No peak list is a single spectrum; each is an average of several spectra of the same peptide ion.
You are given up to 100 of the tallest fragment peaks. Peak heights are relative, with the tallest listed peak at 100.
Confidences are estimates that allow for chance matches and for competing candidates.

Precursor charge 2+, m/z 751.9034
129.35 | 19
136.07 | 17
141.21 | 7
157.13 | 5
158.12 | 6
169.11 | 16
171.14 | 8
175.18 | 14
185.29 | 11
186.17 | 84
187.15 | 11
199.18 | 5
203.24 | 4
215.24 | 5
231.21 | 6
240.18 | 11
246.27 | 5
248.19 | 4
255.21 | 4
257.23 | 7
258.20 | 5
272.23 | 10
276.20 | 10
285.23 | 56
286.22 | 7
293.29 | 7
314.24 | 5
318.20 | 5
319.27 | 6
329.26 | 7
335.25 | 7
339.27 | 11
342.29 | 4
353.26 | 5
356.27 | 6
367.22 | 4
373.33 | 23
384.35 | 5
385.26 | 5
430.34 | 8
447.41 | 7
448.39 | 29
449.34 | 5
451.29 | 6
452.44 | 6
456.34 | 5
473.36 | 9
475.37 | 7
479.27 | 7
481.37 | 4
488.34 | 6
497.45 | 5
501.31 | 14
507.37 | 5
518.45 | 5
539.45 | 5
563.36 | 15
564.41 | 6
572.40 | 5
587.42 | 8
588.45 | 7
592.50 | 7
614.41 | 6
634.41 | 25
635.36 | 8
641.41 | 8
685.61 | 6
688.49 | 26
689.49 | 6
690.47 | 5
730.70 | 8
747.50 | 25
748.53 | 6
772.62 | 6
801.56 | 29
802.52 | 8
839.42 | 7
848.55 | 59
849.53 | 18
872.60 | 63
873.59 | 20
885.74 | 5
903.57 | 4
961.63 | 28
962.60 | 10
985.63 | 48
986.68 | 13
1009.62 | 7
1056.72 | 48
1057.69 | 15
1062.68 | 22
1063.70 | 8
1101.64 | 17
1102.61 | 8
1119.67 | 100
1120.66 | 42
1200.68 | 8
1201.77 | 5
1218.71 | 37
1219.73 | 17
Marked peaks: 175.18 y1 | 335.25 y2 | 448.39 y3 | 563.36 y4 | 634.41 y5 | 747.50 y6 | 848.55 y7 | 961.63 y8 | 481.37 y8^2 | 1062.68 y9 | 1119.67 y10 | 1218.71 y11 | 186.17 b2 | 285.23 b3 | 384.35 b4 | 157.13 y1-18 | 318.20 y2-17 | 430.34 y3-18 | 1101.64 y10-18 | 1200.68 y11-18 | 169.11 b2-17 | 367.22 b4-17 | 257.23 a3 | 356.27 a4 | 449.34 y3 iso1 | 564.41 y4 iso1 | 635.36 y5 iso1 | 748.53 y6 iso1 | 849.53 y7 iso1 | 962.60 y8 iso1 | 1063.70 y9 iso1 | 1120.66 y10 iso1 | 1219.73 y11 iso1
Plausible peptides:
1. ANVVGTLTLADIC(+57.02)R	99%
PTMs: carbamidomethylation on C13
Calculated monoisotopic mass: 1501.7923 Da
Explained intensity: 51%
Bonds covered: 12 of 13
Stretches of unproven order: A1-N2

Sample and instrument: Derived from Zea mays. Fragmentation type: HCD. Fragment masses are of low resolution, good to about 0.5 m/z.